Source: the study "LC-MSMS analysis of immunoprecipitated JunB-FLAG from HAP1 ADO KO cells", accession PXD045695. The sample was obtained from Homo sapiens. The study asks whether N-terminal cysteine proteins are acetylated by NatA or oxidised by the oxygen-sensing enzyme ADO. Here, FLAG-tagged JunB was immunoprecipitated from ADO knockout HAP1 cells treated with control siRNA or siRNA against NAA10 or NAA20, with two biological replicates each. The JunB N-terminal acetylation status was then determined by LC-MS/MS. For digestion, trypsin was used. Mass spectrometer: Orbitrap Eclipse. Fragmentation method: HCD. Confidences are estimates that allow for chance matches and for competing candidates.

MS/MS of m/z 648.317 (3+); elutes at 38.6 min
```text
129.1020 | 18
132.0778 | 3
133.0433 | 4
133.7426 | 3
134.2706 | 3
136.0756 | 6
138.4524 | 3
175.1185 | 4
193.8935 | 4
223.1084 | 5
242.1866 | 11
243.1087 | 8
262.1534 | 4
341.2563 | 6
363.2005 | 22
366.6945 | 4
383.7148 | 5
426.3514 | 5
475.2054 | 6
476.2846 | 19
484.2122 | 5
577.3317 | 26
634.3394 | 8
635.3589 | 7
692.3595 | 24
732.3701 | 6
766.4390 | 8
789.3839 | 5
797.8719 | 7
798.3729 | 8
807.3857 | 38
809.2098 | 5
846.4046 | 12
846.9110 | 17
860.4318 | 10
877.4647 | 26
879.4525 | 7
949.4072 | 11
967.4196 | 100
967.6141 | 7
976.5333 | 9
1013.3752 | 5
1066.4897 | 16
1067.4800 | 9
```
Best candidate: LKVYMNQVC(+57.02)DDTITSR
Estimated confidence: almost certain, 98%
Not ruled out: none close
Calculated monoisotopic mass: 1941.9288 Da
Intensity explained: 73%
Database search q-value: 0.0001
Protein: Armadillo repeat-containing X-linked protein 3 (ARMCX3, Q9UH62)
Protein positions: 200-215
Taxon: Homo sapiens
Measured neutral mass: 1941.929 Da
Ion assignments:
133.04	imm(C(cam))
136.08	imm(Y)
175.12	y1+
242.19	b2+
243.11	internal-NQ
262.15	y2+
341.26	b3+
363.20	y3+
366.69	b6-NH3++
475.21	y8-H2O++
476.28	y4+
484.21	y8++
577.33	y5+
635.36	b5+
692.36	y6+
732.37	b6-NH3+
789.38	y7-H2O+
807.39	y7+
860.43	b7-NH3+
877.46	b7+
949.41	y8-H2O+
967.42	y8+
976.53	b8+
1066.49	y9+